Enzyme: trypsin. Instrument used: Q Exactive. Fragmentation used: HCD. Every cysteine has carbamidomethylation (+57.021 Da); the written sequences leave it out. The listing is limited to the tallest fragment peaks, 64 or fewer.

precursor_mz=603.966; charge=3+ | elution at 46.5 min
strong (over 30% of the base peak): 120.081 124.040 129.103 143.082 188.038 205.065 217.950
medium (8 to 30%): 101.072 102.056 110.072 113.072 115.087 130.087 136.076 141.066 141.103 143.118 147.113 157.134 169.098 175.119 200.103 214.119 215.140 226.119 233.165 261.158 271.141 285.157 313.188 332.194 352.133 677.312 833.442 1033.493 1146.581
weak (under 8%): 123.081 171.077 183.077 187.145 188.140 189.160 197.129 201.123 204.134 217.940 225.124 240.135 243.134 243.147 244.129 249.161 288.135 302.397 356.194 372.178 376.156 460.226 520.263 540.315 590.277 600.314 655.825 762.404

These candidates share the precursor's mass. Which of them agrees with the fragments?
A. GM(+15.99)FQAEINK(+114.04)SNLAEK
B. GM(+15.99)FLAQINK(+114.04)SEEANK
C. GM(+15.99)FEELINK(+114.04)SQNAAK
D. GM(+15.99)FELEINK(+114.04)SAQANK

The peptide is GM(+15.99)FLAQINK(+114.04)SEEANK (B). For the b and y ions, the match counts are 3 for A, 10 for B, 3 for C and 5 for D.

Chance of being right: 0.99
Explained peaks:
* 147.11 = y1
* 261.16 = y2
* 332.19 = y3
* 590.28 = y5
* 677.31 = y6
* 460.23 = y7++
* 1033.49 = y8
* 1146.58 = y9
* 205.07 = b2
* 352.13 = b3
* 129.10 = y1-H2O
* 130.09 = y1-NH3
* 243.15 = y2-H2O
* 244.13 = y2-NH3
* 141.07 = b2-CH4SO
* 288.14 = b3-CH4SO
* 600.31 = b6-CH4SO
* 313.19 = internal LAQ
* 356.19 = internal QIN
* 101.07 = Q immonium
* 102.06 = E immonium
* 120.08 = F immonium